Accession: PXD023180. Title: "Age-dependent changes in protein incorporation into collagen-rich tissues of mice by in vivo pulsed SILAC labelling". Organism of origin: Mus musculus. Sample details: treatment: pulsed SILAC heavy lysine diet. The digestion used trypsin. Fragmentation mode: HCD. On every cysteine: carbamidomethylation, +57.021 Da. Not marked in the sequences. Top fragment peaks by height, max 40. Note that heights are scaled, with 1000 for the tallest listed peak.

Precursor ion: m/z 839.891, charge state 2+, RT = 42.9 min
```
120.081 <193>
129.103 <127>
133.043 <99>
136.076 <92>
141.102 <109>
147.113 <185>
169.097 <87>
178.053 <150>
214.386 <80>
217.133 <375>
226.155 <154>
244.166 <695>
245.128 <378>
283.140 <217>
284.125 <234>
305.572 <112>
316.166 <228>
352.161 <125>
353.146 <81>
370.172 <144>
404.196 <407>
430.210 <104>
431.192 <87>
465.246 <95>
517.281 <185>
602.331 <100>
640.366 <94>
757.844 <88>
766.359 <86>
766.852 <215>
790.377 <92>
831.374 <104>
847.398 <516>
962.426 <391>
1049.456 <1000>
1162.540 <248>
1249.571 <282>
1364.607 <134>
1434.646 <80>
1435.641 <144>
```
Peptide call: FPANSISN(+0.98)GGSELCPK (confidence 99%)
Chemical formula: C71H111N19O26S
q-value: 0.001
Protein: Collagen alpha-1(IX) chain (Col9a1, Q05722)
Neutral mass: 1677.767 Da
Interpreted peaks: 120.081 F immonium | 129.103 y1-H2O | 133.043 C(cam) immonium | 141.102 PA-CO internal | 147.113 y1 | 169.097 PA internal | 217.133 a2 | 226.155 y2-H2O | 244.166 y2 | 245.128 b2 | 283.140 PAN internal | 316.166 b3 | 370.172 PANS internal | 404.196 y3 | 430.210 b4 | 517.281 y4 | 757.844 y15-NH3^2+ | 766.359 y15^2+ | 790.377 y7 | 831.374 p-NH3^2+ | 847.398 y8 | 962.426 y9 | 1049.456 y10 | 1249.571 y12 | 1434.646 y14